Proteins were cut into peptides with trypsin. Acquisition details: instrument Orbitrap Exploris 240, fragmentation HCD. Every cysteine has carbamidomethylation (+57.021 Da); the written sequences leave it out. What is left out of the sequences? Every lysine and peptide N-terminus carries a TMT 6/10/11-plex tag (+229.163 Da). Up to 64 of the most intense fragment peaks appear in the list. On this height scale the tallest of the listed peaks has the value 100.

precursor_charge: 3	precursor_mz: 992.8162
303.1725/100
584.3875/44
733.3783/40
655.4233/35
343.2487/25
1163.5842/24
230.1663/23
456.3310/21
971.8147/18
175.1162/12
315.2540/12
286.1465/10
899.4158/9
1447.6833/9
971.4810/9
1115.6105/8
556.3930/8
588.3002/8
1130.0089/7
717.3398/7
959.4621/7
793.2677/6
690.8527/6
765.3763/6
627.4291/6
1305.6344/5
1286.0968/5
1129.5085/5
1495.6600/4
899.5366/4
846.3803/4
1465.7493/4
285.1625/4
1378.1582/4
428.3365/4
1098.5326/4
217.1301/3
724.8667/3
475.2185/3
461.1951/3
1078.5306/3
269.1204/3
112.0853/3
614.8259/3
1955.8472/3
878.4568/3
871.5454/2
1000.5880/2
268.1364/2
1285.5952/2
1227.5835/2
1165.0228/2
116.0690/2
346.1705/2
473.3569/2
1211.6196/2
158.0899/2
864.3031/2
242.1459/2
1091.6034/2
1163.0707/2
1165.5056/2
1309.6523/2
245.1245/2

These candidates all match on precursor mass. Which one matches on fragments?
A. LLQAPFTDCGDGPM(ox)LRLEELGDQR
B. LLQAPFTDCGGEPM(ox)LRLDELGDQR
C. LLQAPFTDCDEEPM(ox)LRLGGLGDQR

A (LLQAPFTDCGDGPM(ox)LRLEELGDQR).

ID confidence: 0.99
Annotated peaks:
immonium R-17: 112.0853
y1-17: 158.0899
y1: 175.1162
int(PF-28): 217.1301
intact tag: 230.1663
int(LQ): 242.1459
int(PF): 245.1245
y2-18: 285.1625
y2-17: 286.1465
y2: 303.1725
a1: 315.2540
b1: 343.2487
int(PFT): 346.1705
a2: 428.3365
b2: 456.3310
int(PFTD): 461.1951
y4: 475.2185
a3: 556.3930
b3: 584.3875
y5: 588.3002
y10^2: 614.8259
a4: 627.4291
b4: 655.4233
y6: 717.3398
y13-64^2: 733.3783
y13^2: 765.3763
y7: 846.3803
a6: 871.5454
b6: 899.5366
y8: 959.4621
prec-64^3: 971.4810
prec-64^3+i: 971.8147
b7: 1000.5880
y9-17: 1098.5326
b8: 1115.6105
y10-17: 1211.6196
b11: 1447.6833
y13-64: 1465.7493